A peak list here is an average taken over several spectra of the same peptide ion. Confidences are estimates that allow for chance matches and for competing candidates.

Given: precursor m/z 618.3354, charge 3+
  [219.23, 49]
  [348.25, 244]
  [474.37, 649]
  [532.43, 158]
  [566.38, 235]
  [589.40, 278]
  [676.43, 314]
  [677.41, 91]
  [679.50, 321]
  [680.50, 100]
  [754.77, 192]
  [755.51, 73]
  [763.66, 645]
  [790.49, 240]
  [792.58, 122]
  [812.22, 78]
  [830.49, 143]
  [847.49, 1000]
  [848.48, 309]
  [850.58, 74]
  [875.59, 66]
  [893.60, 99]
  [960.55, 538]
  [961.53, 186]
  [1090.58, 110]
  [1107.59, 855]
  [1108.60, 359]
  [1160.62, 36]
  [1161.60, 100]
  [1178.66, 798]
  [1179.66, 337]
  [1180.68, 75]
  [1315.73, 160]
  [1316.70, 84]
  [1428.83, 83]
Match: TLLPLHAFLGNSDAVER
Match confidence: 0.99
Mods: none
Calculated mass: 1851.9843 Da
Share of listed intensity explained: 83%
Cleavages seen: 11 of 16
Residues the ladder does not order: T1-L3, A14-R17
Marked peaks: y4+ at 474.37, y5+ at 589.40, y6+ at 676.43, y7+ at 790.49, y8+ at 847.49, y9+ at 960.55, y10+ at 1107.59, y11+ at 1178.66, y12+ at 1315.73, y13+ at 1428.83, y14++ at 763.66, b8+ at 893.60, b10++ at 532.43, y8-NH3+ at 830.49, y10-NH3+ at 1090.58, y11-H2O+ at 1160.62, y11-NH3+ at 1161.60, b8-H2O+ at 875.59, y6+ isotope at 677.41, y8+ isotope at 848.48, y9+ isotope at 961.53, y10+ isotope at 1108.60, y11+ isotope at 1179.66, y12+ isotope at 1316.70

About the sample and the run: The origin of the sample is Zea mays. Fragmented by HCD. Expect fragment mass errors of up to 0.5 m/z.